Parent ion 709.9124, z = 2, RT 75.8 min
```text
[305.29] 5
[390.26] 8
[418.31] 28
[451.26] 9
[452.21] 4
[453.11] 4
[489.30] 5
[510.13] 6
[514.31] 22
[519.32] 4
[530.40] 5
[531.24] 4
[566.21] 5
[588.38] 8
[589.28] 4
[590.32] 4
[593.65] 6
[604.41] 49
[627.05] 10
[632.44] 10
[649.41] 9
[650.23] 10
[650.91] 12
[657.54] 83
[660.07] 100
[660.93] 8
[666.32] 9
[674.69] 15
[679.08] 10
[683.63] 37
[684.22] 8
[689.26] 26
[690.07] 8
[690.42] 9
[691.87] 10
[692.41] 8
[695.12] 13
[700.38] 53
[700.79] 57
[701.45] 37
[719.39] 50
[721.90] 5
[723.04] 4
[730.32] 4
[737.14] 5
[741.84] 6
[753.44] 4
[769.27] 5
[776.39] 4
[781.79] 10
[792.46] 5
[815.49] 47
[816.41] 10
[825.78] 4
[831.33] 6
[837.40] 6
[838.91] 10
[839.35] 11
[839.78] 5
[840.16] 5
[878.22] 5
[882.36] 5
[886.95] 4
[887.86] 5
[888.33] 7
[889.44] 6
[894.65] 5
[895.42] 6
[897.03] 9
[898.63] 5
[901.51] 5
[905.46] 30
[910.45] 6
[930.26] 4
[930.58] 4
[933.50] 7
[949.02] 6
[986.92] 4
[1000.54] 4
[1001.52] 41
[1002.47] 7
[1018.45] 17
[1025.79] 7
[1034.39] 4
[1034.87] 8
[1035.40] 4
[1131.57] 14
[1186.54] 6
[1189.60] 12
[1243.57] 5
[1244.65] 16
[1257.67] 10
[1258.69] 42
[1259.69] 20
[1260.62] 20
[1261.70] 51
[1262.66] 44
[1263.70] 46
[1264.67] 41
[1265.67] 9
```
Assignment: (+304.21)-IADDGEILLR [0.99]
PTMs: a TMTpro tag on the N-terminus
Formula: C56[13C]7H108N14[15N]2O20
Backbone bonds with an ion: 9 of 9
Peak identities: 514.31 = y4, 700.38 = y6, 815.49 = y7, 930.58 = y8, 1001.52 = y9, 418.31 = b1, 489.30 = b2, 604.41 = b3, 719.39 = b4, 776.39 = b5, 905.46 = b6, 1018.45 = b7, 1131.57 = b8, 1244.65 = b9, 1000.54 = b7-H2O, 390.26 = a1, 700.79 = parent-H2O++, 816.41 = y7 isotope, 1002.47 = y9 isotope

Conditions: The material is from Streptomyces formicae. Experimental condition: material: whole-cell biomass; medium: SFM agar; time: 5 days growth. Digestion of the proteins employed trypsin. MS/MS on Orbitrap Eclipse, fragmentation by CID. Fragments were measured at unit resolution, so match them within 0.5 m/z.